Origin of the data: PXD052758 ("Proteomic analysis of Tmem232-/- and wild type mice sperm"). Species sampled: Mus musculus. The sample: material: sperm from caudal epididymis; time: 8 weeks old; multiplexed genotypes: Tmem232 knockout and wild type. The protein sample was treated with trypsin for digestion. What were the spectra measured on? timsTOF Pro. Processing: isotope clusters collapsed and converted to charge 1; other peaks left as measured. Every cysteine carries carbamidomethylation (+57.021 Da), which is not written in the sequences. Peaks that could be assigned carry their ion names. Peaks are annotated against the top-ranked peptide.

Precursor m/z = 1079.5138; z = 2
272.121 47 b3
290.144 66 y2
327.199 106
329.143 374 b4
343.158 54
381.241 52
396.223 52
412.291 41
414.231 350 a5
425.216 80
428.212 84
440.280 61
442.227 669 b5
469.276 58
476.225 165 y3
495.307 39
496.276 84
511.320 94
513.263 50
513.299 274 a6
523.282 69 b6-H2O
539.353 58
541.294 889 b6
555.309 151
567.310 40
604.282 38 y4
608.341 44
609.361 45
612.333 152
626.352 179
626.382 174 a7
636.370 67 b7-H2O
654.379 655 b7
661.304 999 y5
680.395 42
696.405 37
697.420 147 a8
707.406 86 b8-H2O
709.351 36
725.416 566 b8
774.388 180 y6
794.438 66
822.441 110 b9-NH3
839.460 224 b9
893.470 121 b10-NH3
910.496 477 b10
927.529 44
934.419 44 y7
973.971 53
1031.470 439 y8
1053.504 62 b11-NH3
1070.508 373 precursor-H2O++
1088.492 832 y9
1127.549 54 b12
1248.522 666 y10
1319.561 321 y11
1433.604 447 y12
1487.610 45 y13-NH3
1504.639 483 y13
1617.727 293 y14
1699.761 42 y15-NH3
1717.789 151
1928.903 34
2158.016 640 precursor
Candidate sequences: {"DVGGIVLANACGPCIGQWDR": 0.99}
Monoisotopic mass: 2157.0095 Da | Intensity explained: 85% | Cleavages seen: 16 of 19 | Protein: Aconitate hydratase, mitochondrial (Aco2, Q99KI0) | Protein's organism: Mus musculus | Measured neutral mass: 2157.013 Da | Stretches of unproven order: D1-G3, D19-R20